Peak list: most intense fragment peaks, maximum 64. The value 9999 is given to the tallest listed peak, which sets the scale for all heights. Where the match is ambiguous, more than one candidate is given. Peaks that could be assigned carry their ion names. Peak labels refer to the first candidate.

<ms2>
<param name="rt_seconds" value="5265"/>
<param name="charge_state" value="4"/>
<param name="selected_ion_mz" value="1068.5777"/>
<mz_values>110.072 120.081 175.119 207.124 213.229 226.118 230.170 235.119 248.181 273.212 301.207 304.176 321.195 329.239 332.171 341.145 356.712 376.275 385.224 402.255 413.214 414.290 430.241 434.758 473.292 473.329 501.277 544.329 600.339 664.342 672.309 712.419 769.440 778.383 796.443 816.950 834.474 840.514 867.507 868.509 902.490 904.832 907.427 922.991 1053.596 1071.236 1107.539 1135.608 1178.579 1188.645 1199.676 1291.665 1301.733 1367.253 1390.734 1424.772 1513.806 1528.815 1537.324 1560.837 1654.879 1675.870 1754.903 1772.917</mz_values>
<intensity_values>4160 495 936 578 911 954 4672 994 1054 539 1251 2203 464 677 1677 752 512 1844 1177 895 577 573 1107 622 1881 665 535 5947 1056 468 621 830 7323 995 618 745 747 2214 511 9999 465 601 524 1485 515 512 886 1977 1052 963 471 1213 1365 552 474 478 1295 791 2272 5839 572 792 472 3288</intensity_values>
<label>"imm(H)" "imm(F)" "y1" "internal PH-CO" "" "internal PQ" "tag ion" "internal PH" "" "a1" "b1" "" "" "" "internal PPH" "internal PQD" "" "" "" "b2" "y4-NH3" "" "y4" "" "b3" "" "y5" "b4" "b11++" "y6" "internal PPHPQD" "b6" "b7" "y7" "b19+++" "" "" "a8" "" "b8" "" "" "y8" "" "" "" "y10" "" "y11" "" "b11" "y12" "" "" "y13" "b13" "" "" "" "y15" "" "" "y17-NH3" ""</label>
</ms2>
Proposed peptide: [+229.1629]-ATAAPAGVPPHPQDLEFTK[+229.1629]LPNGLVIASLENYAPASR
Confidence: high, 99%
Other contenders: none
Mods: a TMT 6/10/11-plex tag on the N-terminus and a TMT 6/10/11-plex tag on K19 | Formula: C188[13C]8H310N48[15N]2O56 | Monoisotopic mass: 4270.3156 Da | Error: -7.9 ppm | Explained intensity: 68% | Bonds covered: 21 of 36 | Neutral mass: 4270.282 Da

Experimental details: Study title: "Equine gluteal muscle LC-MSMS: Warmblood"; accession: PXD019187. The biological material was derived from Equus caballus. Protein digestion was performed with trypsin. Instrument | Q Exactive HF.